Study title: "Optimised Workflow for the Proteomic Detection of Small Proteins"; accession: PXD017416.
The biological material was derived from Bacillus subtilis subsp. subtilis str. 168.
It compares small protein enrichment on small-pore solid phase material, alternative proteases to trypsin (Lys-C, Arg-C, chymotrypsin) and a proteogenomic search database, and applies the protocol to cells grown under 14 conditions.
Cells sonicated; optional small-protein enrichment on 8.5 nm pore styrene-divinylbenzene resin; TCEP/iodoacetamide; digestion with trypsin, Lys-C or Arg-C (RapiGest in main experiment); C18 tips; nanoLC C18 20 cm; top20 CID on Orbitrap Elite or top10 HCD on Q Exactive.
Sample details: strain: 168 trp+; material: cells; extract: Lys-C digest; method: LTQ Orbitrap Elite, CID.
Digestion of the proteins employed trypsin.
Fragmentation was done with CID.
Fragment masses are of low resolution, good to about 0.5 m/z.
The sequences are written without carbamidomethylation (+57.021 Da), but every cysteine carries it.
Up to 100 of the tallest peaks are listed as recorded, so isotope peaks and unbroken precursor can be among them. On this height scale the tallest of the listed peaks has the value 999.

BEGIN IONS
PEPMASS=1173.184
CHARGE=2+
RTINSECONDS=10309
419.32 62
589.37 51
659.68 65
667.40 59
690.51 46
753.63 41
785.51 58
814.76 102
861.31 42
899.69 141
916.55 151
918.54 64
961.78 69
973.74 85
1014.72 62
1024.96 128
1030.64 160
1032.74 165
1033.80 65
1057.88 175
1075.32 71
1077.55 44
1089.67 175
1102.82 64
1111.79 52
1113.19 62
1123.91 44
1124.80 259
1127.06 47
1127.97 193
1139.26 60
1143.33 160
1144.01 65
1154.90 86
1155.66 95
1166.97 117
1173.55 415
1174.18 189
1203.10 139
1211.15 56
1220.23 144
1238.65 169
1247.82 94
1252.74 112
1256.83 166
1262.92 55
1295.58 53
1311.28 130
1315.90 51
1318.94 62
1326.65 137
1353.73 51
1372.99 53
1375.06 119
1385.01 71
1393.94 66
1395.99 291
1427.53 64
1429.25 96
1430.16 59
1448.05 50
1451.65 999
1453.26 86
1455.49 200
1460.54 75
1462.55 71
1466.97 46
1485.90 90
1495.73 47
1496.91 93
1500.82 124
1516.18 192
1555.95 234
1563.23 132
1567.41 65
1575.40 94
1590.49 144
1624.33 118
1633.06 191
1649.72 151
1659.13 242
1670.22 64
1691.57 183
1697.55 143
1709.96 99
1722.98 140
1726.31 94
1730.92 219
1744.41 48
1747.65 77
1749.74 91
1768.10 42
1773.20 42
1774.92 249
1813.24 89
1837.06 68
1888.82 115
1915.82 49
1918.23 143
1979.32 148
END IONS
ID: [Carbamyl]-DFLIGTLIGGIIGATTALFLAPK 40%
Interpreted peaks:
  419.32 b3
  589.37 b5
  690.51 b6
  785.51 b7-18
  916.55 b8
  961.78 y9
  1014.72 y10-18
  1030.64 b10
  1032.74 y10
  1033.80 y10+i
  1089.67 y11
  1256.83 b12
  1315.90 y13
  1372.99 y14
  1485.90 b15
  1918.23 b19